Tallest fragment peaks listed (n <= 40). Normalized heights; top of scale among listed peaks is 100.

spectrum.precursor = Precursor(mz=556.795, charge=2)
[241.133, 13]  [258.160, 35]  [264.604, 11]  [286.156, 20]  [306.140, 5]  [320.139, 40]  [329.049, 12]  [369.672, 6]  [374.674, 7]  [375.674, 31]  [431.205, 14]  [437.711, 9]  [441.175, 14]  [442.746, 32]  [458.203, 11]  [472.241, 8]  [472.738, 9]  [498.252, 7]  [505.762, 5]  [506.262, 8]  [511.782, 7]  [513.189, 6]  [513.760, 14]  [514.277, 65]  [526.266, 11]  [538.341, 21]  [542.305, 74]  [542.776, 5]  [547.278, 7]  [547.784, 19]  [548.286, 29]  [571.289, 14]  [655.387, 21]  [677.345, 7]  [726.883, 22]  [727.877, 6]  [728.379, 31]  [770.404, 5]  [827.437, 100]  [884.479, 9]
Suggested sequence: WVGDLPNGRV (99%)
Chemical formula: C50H77N15O14 | Backbone bonds with an ion: 5 of 9 | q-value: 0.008 | Taxon: Homo sapiens | Measured neutral mass: 1111.575 Da
Annotation:
- y5, 542.305
- y6, 655.387
- y7, 770.404
- y8, 827.437
- b2, 286.156
- b4, 458.203
- b5, 571.289
- b9++, 498.252
- a2, 258.160
- parent-H2O++, 547.784
- parent-NH3++, 548.286

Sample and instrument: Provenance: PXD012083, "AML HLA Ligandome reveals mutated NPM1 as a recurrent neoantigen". Species of origin: Homo sapiens. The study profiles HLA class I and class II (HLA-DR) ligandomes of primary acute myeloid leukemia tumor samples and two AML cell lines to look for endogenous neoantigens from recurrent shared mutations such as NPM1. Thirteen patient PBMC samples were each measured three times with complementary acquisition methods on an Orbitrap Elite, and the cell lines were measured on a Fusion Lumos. Cell lysis, HLA class I capture with W6/32 or HLA-DR capture with L243 on Protein A Sepharose, acetic acid elution, MWCO filtration, C18 StageTip desalting; nanoLC-MS/MS on in-house C18 columns, Orbitrap Elite (patients) or Fusion Lumos (cell lines). Sample details: material: peripheral blood mononuclear cells; clinical group: acute myeloid leukemia; extract: HLA-bound peptides (immunoprecipitation). Digestion: none; peptides measured without protease treatment. Fragmentation technique: CID.